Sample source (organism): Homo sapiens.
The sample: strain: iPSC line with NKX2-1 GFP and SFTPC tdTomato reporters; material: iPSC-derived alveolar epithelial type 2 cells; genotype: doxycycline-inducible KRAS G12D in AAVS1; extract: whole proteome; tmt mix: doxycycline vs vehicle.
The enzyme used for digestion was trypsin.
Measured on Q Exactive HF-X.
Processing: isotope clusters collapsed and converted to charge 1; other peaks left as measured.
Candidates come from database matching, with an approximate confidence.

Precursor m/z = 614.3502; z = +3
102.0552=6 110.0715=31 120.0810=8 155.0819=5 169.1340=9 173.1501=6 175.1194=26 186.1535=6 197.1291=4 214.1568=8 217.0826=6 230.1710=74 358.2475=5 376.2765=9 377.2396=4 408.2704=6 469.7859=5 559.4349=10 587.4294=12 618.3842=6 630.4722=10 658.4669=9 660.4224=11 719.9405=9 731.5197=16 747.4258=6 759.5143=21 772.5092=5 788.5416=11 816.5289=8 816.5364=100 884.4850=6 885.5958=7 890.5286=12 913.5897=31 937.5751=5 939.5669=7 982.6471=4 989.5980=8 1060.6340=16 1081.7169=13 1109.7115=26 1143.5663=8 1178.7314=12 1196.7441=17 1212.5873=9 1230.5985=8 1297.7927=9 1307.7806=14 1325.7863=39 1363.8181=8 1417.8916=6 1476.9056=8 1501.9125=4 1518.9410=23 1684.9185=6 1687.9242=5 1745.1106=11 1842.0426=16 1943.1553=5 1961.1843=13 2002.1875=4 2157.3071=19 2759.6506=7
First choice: (tmt)-NMSIIDAFK(tmt)STR [weak]
Observed mass: 1840.029 Da
Matched peaks: 120.08 imm(F) | 175.12 y1 | 230.17 tag ion | 469.79 y6(2+)